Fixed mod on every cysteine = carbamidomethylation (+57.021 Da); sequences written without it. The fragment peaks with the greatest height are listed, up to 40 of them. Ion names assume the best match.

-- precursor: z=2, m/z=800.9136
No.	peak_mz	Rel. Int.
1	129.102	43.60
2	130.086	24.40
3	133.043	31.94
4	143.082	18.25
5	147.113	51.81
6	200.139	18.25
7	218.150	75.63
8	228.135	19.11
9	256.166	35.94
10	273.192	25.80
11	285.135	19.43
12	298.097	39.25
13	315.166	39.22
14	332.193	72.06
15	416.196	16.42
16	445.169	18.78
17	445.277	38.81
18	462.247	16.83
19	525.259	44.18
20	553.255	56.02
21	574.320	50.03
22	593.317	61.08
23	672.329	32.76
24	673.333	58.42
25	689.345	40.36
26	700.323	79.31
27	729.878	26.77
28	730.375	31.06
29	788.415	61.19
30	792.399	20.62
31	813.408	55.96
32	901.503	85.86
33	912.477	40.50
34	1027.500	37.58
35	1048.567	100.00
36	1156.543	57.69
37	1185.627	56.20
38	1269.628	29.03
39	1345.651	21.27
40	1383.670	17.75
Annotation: 129.10 -> y1-H2O, 130.09 -> y1-NH3, 133.04 -> imm C(cam), 143.08 -> b2, 147.11 -> y1, 200.14 -> y2-H2O, 218.15 -> y2, 228.14 -> LN internal, 256.17 -> b3, 285.14 -> HF internal, 298.10 -> CH internal, 315.17 -> y3-NH3, 332.19 -> y3, 416.20 -> b4, 445.28 -> y4, 525.26 -> a5, 553.26 -> b5, 574.32 -> y5, 593.32 -> y10 2+, 672.33 -> a6, 673.33 -> y11 2+, 689.35 -> y6, 700.32 -> b6, 729.88 -> y12 2+, 730.38 -> y12 2+ 13C, 788.42 -> y7, 792.40 -> precursor-NH3 2+, 813.41 -> b7, 901.50 -> y8, 912.48 -> b8, 1027.50 -> b9, 1048.57 -> y9, 1156.54 -> b10, 1185.63 -> y10, 1269.63 -> b11, 1345.65 -> y11, 1383.67 -> b12
Proposed sequence: AALCHFIVDELNAK, secure
Error: +3.0 ppm
Explained intensity: 96%
Backbone bonds with an ion: 12 of 13
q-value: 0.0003
Protein's organism: Mus musculus
Order not shown by the fragments: none

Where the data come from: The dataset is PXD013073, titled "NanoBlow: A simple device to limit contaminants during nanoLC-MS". Species of origin: Mus musculus. The protease used was trypsin. Data were collected with HCD fragmentation on Q Exactive.